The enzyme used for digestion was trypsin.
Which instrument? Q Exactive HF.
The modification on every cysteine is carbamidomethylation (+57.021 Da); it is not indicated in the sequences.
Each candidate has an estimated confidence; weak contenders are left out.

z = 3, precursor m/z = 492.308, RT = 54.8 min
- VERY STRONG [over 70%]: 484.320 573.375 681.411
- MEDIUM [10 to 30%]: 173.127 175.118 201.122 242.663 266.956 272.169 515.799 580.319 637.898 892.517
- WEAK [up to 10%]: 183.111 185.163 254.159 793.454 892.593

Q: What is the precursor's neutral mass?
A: Using (m/z − 1.00728) × 3, the mass is 1473.902 Da.

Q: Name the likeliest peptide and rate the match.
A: LSEPRPIVVPVLR
Probability correct: 99%

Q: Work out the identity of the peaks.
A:
y1	175.118
y4	484.320
y4 2+	242.663
y8	892.593
y10 2+	573.375
y11 2+	637.898
y12 2+	681.411
b2	201.122
b7	793.454
b8	892.517
b2-H2O	183.111
a2	173.127
internal PR	254.159